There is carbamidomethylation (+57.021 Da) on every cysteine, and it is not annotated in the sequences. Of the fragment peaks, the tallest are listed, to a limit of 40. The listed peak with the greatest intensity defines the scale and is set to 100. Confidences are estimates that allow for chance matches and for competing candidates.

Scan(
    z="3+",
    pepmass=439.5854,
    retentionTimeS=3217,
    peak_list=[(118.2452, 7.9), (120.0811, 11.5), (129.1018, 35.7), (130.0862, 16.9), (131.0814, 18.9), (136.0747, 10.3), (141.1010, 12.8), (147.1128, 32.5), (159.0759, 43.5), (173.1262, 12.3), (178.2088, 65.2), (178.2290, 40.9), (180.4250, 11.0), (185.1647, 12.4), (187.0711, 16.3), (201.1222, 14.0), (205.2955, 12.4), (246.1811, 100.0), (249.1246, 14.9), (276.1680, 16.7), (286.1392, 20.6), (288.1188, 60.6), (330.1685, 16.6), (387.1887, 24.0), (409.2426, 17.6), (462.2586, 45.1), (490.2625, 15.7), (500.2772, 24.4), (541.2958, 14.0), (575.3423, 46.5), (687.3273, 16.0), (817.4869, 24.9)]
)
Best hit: TGEVIK(gg)LTDVK
Match probability: 99%
PTMs: a diglycine remnant of ubiquitin on K6 | Formula: C57H101N15O20 | Calculated monoisotopic mass: 1315.7347 Da | Explained intensity: 65% | Source protein: Lysosomal dipeptide transporter MFSD1 (MFSD1, Q9H3U5) | Residues: 250-260 | Species: Homo sapiens | Measured neutral mass: 1315.734 Da
Peaks accounted for: 129.10 -> y1-18; 130.09 -> y1-17; 131.08 -> a2; 147.11 -> y1; 159.08 -> b2; 187.07 -> GE internal; 246.18 -> y2; 286.14 -> GEV internal; 288.12 -> b3; 330.17 -> LTD internal; 387.19 -> b4; 409.24 -> y6(2+); 462.26 -> y4; 500.28 -> b5; 575.34 -> y5; 817.49 -> y6

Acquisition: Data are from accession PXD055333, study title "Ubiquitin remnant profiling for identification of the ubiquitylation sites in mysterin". Sample: Homo sapiens. Sample conditions: strain: HEK293T; material: cells; extract: K-ε-GG ubiquitin remnant peptide enrichment. Proteins were proteolysed with trypsin. Acquisition: HCD on Orbitrap Fusion Lumos.